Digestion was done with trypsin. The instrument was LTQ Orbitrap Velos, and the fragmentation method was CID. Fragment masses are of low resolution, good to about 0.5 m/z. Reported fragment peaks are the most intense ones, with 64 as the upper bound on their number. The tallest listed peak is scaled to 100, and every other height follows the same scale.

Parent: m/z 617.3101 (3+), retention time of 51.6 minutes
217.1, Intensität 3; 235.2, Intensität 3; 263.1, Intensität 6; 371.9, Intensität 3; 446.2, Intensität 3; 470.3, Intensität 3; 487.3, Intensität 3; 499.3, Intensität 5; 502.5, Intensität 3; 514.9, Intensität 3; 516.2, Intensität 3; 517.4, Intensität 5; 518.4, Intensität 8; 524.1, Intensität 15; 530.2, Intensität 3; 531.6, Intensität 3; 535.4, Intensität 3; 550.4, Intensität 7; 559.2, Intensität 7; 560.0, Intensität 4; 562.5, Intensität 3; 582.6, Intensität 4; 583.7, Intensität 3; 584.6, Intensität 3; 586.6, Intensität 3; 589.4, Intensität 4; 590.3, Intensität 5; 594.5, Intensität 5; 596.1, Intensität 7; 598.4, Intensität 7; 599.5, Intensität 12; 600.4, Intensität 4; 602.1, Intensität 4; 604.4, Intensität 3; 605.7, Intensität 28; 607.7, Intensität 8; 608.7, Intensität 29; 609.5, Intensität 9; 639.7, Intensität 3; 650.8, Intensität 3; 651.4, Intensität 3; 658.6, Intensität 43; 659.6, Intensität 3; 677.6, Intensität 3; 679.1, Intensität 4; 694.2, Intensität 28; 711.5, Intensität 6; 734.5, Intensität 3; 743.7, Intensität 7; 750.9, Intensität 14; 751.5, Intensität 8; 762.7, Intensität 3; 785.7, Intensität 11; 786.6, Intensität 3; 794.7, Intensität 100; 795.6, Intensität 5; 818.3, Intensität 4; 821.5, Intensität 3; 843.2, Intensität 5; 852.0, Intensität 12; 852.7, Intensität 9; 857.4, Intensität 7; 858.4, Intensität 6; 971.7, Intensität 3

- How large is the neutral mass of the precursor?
  1848.908 Da, found by subtracting 1.00728 from the m/z and multiplying the difference by 3.

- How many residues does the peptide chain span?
  16 amino acid residues.

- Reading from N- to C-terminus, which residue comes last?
  Arginine (R).

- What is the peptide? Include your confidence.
  FDSNAVVM(ox)IDKDLNPR (confident)

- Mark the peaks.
  794.7 [y_14²⁺] | 658.6 [y_11²⁺] | 608.7 [y_10²⁺] | 694.2 [y_12²⁺] | 524.1 [y_14-H2O³⁺] | 750.9 [y_13²⁺] | 852.0 [y_15²⁺] | 785.7 [y_14-H2O²⁺ or y_14-NH3²⁺] | 857.4 [y_7] | 263.1 [b_2] | 499.3 [y_4] | 235.2 [a_2]

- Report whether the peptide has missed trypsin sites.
  The enzyme failed to cut after K11, giving a count of 1.